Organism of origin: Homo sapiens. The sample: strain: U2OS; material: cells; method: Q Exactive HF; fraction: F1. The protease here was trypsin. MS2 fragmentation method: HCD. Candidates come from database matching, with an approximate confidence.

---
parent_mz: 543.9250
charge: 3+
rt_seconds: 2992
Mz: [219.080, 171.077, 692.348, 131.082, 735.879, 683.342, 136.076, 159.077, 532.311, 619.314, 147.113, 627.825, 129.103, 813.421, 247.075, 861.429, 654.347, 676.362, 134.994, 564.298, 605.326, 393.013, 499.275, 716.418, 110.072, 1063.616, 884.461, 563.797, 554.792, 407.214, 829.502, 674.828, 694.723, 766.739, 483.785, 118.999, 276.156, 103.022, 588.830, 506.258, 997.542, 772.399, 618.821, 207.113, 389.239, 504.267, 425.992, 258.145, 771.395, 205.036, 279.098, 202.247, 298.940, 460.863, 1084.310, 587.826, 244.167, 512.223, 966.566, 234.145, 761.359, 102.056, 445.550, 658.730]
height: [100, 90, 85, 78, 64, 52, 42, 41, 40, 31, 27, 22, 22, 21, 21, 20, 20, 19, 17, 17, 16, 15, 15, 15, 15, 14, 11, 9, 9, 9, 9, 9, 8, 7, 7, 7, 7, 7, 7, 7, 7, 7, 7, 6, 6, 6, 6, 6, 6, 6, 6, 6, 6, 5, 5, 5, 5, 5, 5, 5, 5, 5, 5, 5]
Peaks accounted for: imm(E) (102.06), imm(H) (110.07), y1-H2O (129.10), internal-AS-CO (131.08), y1 (147.11), internal-AS (159.08), a2 (219.08), y2 (234.15), b2 (247.08), y8(2+) (407.21), y10(2+) (499.28), y5 (506.26), y11-H2O(2+) (554.79), y11(2+) (563.80), y6 (605.33), y12-H2O(2+) (618.82), y12-NH3(2+) (619.31), y12(2+) (627.83), y7 (676.36), y13-H2O(2+) (683.34), y13(2+) (692.35), y8 (813.42), y9 (884.46), y10 (997.54)
Call: DMEQELAHAVNASSK (confidence 0.99)
Elemental formula: C66H108N20O26S | Monoisotopic mass: 1628.7464 Da | Precursor error: +4.1 ppm | Backbone bonds with an ion: 11 of 14 | Protein's organism: Homo sapiens | Neutral mass: 1628.753 Da | Order not fixed by the main ion series: D1-M2, N11-S13